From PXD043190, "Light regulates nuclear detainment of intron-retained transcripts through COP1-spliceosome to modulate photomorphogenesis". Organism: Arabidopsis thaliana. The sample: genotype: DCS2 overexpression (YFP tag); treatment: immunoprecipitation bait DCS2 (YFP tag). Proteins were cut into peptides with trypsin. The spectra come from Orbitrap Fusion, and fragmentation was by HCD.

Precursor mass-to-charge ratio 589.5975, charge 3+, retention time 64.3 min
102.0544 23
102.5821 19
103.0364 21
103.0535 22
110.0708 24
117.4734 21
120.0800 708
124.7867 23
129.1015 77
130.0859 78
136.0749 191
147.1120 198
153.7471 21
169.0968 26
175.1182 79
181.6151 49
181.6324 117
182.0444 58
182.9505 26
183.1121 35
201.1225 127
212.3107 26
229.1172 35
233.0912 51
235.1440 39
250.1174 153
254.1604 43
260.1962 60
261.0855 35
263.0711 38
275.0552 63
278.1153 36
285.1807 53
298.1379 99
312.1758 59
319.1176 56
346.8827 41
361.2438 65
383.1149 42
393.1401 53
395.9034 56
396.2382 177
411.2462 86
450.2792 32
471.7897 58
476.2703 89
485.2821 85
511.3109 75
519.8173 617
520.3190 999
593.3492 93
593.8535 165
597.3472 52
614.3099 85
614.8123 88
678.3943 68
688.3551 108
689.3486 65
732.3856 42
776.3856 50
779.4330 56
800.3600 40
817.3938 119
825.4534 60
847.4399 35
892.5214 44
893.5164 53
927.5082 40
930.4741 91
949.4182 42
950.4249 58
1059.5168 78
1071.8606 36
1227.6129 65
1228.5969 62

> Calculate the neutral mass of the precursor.
The value is 1765.771 Da, the product of (m/z − 1.00728) and 3.

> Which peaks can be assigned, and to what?
175.1182 y(1) +R
312.1758 y(2) +H
411.2462 y(3) +V
688.3551 y(5) +NY
817.3938 y(6) +E
930.4741 y(7) +I
1059.5168 y(8) +E
1227.6129 y(10) +PA
614.3099 y(10)++
278.1153 b(2) +NY
393.1401 b(3) +D
800.3600 y(6)-NH3
261.0855 b(2)-NH3
250.1174 a(2)
102.0544 immonium E
110.0708 immonium H
136.0749 immonium Y
614.8123 y(10)++ 13C

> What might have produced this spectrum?
NYDM(+15.99)PAEIENYVHR - near certain

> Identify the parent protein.
DEAD-box ATP-dependent RNA helicase 35 (RH35, Q9LU46), residues 471 to 484; it is shared, with other genes numbering 2.